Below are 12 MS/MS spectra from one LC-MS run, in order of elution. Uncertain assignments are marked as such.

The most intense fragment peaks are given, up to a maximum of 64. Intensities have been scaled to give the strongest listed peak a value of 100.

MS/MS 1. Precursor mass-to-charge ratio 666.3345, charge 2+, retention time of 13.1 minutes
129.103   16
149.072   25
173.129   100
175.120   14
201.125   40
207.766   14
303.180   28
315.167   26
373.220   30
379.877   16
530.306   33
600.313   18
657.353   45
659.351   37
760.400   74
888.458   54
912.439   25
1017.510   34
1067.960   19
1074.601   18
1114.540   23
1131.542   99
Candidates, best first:
1. TVNEQTENIGAR (99%)
Explained peaks: 173.129 -> a2, 175.120 -> y1, 201.125 -> b2, 303.180 -> y3, 315.167 -> b3, 530.306 -> y5, 659.351 -> y6, 760.400 -> y7, 888.458 -> y8, 1017.510 -> y9, 1131.542 -> y10

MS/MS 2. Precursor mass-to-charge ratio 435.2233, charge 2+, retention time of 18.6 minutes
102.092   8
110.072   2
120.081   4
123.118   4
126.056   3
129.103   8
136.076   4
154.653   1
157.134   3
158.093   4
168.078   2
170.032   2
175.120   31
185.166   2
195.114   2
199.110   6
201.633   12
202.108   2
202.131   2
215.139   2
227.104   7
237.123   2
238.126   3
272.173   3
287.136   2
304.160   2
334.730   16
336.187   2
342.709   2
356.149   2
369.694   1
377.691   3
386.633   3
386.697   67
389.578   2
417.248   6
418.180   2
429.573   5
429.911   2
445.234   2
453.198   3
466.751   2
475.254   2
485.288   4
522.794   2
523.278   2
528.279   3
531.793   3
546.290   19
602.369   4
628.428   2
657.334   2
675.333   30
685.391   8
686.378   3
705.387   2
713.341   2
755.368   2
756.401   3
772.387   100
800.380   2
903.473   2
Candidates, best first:
1. PPEELER (99%)
Explained peaks: 158.093 -> y1-NH3, 175.120 -> y1, 195.114 -> b2, 199.110 -> int. PE-CO, 227.104 -> int. PE, 287.136 -> y2-NH3, 304.160 -> y2, 356.149 -> int. PEE, 377.691 -> y6-H2O^2, 386.697 -> y6^2, 417.248 -> y3, 453.198 -> b4, 528.279 -> y4-H2O, 546.290 -> y4, 675.333 -> y5, 772.387 -> y6

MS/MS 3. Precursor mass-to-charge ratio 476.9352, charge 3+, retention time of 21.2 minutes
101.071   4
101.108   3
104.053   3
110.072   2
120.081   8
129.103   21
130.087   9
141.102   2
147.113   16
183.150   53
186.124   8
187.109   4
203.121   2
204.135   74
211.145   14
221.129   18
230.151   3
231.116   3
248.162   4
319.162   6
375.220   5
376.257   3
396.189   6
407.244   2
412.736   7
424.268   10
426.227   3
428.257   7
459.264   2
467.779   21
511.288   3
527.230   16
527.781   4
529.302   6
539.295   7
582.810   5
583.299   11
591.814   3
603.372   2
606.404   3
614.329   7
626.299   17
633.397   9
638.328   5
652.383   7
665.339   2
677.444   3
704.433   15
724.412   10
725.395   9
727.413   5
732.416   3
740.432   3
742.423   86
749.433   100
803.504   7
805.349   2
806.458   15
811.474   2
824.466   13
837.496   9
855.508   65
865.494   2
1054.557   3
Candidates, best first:
1. QAD(-h2o)VMVVAGTVTKK (30%)
Explained peaks: 101.071 -> a1, 101.108 -> immonium K, 104.053 -> immonium M, 129.103 -> y1-H2O, 130.087 -> y1-NH3, 147.113 -> y1, 376.257 -> y3, 396.189 -> b4, 527.230 -> b5, 626.299 -> b6, 633.397 -> y6, 704.433 -> y7, 803.504 -> y8

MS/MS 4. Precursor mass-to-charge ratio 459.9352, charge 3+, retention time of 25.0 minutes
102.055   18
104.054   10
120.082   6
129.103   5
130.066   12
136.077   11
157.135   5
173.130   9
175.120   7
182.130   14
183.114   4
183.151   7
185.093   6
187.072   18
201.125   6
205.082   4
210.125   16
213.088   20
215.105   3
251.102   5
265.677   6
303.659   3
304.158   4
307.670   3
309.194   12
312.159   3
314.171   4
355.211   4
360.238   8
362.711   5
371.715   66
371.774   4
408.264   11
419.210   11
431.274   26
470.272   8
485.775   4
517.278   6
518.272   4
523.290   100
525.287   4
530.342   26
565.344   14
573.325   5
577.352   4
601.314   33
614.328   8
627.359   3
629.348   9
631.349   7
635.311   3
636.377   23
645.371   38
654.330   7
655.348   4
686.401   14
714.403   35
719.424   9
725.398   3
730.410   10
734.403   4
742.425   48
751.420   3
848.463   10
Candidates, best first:
1. QVVVD(-h2o)IPDVAGRK (35%)
Explained peaks: 129.103 -> y1-H2O, 185.093 -> int. PD-CO, 210.125 -> b2-H2O, 213.088 -> int. PD, 215.105 -> int. DV, 265.677 -> y5^2, 309.194 -> b3-H2O, 312.159 -> int. PDV, 360.238 -> y3, 362.711 -> y7-H2O^2, 371.715 -> y7^2, 408.264 -> b4-H2O, 431.274 -> y4, 523.290 -> b5, 530.342 -> y5, 627.359 -> y6-H2O, 636.377 -> b6, 645.371 -> y6, 725.398 -> y7-NH3, 742.425 -> y7, 848.463 -> b8

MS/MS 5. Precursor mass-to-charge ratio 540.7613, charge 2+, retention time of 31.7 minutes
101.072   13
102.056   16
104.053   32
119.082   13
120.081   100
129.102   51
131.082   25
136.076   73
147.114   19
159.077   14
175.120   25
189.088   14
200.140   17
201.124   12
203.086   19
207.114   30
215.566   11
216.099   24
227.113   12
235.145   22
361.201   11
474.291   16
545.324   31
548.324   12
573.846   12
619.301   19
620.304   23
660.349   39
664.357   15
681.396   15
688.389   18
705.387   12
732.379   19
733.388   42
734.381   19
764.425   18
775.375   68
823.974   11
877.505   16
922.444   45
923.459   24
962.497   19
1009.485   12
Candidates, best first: no confident match

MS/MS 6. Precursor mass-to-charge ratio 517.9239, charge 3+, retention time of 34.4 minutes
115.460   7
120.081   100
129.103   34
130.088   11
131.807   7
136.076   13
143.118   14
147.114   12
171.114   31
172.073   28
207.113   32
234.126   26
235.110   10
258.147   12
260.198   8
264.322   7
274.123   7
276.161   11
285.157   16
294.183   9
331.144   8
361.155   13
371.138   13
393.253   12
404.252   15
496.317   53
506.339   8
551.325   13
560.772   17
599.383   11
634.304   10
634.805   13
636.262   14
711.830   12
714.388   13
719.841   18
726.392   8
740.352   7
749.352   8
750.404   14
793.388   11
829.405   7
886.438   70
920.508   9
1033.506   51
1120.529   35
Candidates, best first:
1. LGNFSFGDYFKEK (99%)
Explained peaks: 120.081 -> immonium F, 129.103 -> y1-H2O, 130.088 -> y1-NH3, 136.076 -> immonium Y, 143.118 -> a2, 147.114 -> y1, 171.114 -> b2, 172.073 -> int. GN, 207.113 -> int. FS-CO, 235.110 -> int. FS, 258.147 -> y2-H2O, 276.161 -> y4^2, 285.157 -> b3, 404.252 -> y3, 551.325 -> y4, 560.772 -> y9^2, 634.304 -> y10^2, 634.805 -> y10^2 13C, 714.388 -> y5, 719.841 -> y12^2, 829.405 -> y6, 886.438 -> y7, 1033.506 -> y8, 1120.529 -> y9

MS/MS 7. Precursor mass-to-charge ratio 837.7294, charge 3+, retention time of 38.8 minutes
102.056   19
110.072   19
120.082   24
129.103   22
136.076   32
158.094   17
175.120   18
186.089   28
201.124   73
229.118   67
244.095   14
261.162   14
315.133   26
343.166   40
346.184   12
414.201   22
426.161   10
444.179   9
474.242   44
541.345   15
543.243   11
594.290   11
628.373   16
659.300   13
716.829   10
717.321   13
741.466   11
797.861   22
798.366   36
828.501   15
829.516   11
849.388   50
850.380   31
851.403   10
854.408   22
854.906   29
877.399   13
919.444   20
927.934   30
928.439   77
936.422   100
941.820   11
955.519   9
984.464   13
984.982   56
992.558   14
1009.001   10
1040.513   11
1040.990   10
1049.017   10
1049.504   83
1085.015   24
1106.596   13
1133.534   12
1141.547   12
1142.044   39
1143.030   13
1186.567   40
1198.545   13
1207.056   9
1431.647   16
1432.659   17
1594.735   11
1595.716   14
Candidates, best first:
1. VENAELFLYN(deam)MHISPYDQGNR (85%)
Explained peaks: 102.056 -> immonium E, 110.072 -> immonium H, 120.082 -> immonium F, 136.076 -> immonium Y, 158.094 -> y1-NH3, 175.120 -> y1, 186.089 -> int. NA, 201.124 -> a2, 229.118 -> b2, 244.095 -> int. EN, 261.162 -> int. LF, 315.133 -> int. ENA, 343.166 -> b3, 346.184 -> y3, 414.201 -> b4, 474.242 -> y4, 543.243 -> b5, 659.300 -> y11^2, 716.829 -> y12^2, 798.366 -> y13^2, 849.388 -> y7, 854.906 -> y14^2, 919.444 -> y15-H2O^2, 928.439 -> y15^2, 936.422 -> y8, 984.982 -> y16^2, 1040.990 -> y17-NH3^2, 1049.504 -> y9, 1085.015 -> y18^2, 1133.534 -> y19-NH3^2, 1142.044 -> y19^2, 1186.567 -> y10, 1432.659 -> y12, 1595.716 -> y13

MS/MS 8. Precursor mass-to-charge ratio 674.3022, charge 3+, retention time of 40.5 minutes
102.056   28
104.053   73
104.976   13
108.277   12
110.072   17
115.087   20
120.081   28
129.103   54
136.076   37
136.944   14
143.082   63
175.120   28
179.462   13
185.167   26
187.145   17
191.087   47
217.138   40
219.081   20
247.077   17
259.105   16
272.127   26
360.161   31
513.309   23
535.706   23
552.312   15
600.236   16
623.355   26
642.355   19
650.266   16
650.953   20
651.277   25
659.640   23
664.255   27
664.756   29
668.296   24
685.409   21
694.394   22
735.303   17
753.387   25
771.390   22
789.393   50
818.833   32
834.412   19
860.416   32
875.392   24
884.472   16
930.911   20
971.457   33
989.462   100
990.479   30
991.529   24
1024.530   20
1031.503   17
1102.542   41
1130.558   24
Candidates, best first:
1. AAELAMANMEQEAAYLTR, carrying a potassium ion in place of a proton (+37.956 Da) at an undetermined site (40%)
Explained peaks: 102.056 -> immonium E, 104.053 -> immonium M, 115.087 -> a2, 136.076 -> immonium Y, 143.082 -> b2, 175.120 -> y1, 272.127 -> b3, 552.312 -> y4, 623.355 -> y5, 668.296 -> p-H2O^3, 694.394 -> y6, 875.392 -> y15^2, 930.911 -> y16-H2O^2, 971.457 -> y8-H2O, 989.462 -> y8

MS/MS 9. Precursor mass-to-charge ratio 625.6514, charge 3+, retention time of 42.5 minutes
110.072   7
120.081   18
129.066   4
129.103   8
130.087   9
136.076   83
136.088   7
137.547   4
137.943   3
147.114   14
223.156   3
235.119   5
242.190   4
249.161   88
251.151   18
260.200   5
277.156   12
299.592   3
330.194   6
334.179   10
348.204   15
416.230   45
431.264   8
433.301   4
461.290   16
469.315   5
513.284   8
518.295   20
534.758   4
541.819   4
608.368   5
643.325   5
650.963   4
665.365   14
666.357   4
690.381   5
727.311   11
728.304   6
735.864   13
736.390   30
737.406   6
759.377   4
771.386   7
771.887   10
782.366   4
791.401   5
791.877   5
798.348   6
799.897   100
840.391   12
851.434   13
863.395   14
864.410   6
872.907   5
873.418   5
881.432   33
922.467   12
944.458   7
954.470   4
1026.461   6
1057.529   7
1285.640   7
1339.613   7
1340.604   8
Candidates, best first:
1. LYGAGQDLLADAFSGNIK with a sodium ion in place of a proton (+21.982 Da); the site is not settled (90%)
Explained peaks: 120.081 -> immonium F, 129.066 -> int. GA, 129.103 -> y1-H2O, 130.087 -> y1-NH3, 136.076 -> immonium Y, 147.114 -> y1, 242.190 -> y2-H2O, 249.161 -> a2, 260.200 -> y2, 277.156 -> b2, 334.179 -> b3, 431.264 -> y4, 518.295 -> y5, 643.325 -> y12^2, 665.365 -> y6, 727.311 -> b7, 735.864 -> y14^2, 771.386 -> y15^2, 771.887 -> y15^2 13C, 799.897 -> y16^2, 840.391 -> b8, 851.434 -> y8, 872.907 -> y17-NH3^2, 881.432 -> y17^2, 922.467 -> y9, 1285.640 -> y12

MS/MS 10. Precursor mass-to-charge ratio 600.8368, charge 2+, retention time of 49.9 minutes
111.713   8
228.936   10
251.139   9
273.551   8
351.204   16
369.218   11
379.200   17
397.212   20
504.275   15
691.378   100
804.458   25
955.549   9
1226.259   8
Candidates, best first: unidentified

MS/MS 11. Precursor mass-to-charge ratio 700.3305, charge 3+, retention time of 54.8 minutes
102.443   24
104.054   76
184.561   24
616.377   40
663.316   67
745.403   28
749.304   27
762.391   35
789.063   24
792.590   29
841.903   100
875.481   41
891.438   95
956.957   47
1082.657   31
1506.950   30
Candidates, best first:
1. ADMVDDAELLELVEMEVR, carrying a sodium ion in place of a proton (+21.982 Da) at an undetermined site (40%)
Explained peaks: 104.054 -> immonium M, 663.316 -> y5, 762.391 -> y6, 841.903 -> y14^2, 891.438 -> y15^2, 956.957 -> y16^2

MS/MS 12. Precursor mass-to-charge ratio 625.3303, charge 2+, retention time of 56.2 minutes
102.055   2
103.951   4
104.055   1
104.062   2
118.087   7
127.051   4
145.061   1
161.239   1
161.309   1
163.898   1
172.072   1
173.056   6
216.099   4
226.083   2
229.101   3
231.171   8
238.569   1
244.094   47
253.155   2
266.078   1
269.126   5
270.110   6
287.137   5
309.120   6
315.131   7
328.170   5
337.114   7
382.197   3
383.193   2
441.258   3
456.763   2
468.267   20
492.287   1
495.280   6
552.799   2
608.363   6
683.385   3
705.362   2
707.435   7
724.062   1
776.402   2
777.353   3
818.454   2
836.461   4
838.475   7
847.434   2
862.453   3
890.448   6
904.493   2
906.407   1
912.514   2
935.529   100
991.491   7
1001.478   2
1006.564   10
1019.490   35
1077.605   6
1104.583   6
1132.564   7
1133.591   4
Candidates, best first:
1. GDAAPMVILELV with a sodium ion in place of a proton (+21.982 Da) (unlocalised) (90%)
Explained peaks: 104.055 -> immonium M, 118.087 -> y1, 145.061 -> a2, 173.056 -> b2, 216.099 -> a3, 226.083 -> b3-H2O, 229.101 -> int. PM, 231.171 -> y2, 244.094 -> b3, 287.137 -> a4, 315.131 -> b4, 328.170 -> int. PMV, 382.197 -> y3, 441.258 -> int. PMVI, 495.280 -> y4, 608.363 -> y5, 705.362 -> int. PMVILE(na), 707.435 -> y6, 838.475 -> y7, 935.529 -> y8, 991.491 -> a10, 1001.478 -> b10-H2O, 1006.564 -> y9, 1019.490 -> b10, 1077.605 -> y10, 1104.583 -> a11, 1132.564 -> b11

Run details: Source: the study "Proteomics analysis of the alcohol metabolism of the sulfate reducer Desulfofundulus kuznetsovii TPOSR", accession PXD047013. The sample under study is from Desulfofundulus sp. TPOSR. Conditions of this sample: strain: TPOSR (DSM 110707); genome: GCF_011393055.1; material: cells; treatment: lactate (20 mM) as electron donor; time: mid-exponential phase. The proteins underwent trypsin digestion. Which instrument and fragmentation? Orbitrap Exploris 480 and HCD.